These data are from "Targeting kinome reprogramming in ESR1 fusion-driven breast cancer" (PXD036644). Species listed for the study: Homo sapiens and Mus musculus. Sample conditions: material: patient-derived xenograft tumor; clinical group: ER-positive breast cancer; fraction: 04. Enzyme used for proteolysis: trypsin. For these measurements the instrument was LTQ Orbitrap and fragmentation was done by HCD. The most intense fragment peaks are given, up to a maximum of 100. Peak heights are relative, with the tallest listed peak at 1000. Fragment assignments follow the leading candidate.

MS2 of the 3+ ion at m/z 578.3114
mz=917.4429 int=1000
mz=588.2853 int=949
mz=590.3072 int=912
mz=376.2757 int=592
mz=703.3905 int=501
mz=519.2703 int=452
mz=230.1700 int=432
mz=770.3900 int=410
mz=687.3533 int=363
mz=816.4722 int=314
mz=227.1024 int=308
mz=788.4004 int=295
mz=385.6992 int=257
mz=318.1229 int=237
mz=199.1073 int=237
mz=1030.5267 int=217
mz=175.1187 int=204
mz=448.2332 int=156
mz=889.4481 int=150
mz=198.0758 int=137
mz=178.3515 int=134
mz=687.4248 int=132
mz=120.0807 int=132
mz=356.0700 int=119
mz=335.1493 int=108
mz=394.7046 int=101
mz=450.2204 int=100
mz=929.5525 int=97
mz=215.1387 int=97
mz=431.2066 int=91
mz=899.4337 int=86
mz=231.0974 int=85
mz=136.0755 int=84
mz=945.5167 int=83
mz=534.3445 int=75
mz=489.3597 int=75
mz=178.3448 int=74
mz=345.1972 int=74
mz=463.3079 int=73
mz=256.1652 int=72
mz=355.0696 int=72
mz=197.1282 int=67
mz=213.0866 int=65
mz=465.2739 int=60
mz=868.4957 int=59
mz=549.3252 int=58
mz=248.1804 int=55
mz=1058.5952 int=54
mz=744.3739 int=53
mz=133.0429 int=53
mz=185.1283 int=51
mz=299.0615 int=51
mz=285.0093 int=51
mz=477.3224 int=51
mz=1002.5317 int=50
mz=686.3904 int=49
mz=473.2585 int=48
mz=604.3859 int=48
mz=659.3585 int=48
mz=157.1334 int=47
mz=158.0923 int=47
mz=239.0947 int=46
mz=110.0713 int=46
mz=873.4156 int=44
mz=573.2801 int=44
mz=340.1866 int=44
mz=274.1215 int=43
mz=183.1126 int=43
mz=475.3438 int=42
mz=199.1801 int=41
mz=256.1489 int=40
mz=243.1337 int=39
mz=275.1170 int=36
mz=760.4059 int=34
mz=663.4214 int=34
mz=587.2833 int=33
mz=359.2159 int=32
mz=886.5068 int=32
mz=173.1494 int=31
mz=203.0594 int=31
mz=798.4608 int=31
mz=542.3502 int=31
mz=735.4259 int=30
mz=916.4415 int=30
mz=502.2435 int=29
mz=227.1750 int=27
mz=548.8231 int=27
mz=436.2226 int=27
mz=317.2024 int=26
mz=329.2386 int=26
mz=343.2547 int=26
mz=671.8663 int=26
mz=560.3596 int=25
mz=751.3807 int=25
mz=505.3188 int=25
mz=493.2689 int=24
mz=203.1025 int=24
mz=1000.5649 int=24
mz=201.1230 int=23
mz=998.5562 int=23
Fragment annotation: b(7) 917.4429; b(4) 588.2853; y(5) 590.3072; y(6) 703.3905; y(4) 519.2703; whole tag 230.1700; b(6)-H2O 770.3900; b(5) 687.3533; y(7) 816.4722; b(6) 788.4004; y(2)-NH3 318.1229; b(8) 1030.5267; y(1) 175.1187; y(3) 448.2332; a(7) 889.4481; y(2) 335.1493; internal EL-CO 215.1387; y(3)-NH3 431.2066; b(7)-H2O 899.4337; internal TE 231.0974; y(8) 945.5167; internal LAA 256.1652; internal TE-H2O 213.0866; imm(C(cam)) 133.0429; internal LA 185.1283; a(8) 1002.5317; b(3) 473.2585; a(5) 659.3585; internal LA-CO 157.1334; y(1)-NH3 158.0923; y(5)-NH3 573.2801; internal LC(cam) 274.1215; internal VT-H2O 183.1126; internal LL-CO 199.1801; internal EL 243.1337; a(6) 760.4059; b(1) 359.2159; y(4)-NH3 502.2435; internal LL 227.1750; internal TE-CO 203.1025; internal VT 201.1230
Leading candidate: (tmt)-EGGDVTELLAALC(cam)R
Confidence in the match: probable
Chemical formula: C70[13C]4H126N19[15N]O25S; Error: +5.5 ppm; Share of listed intensity explained: 64%; Protein: E3 ubiquitin-protein ligase RNF213 (RNF213, Q63HN8); Protein positions: 1665-1678; Organism: Homo sapiens; Order not shown by the fragments: none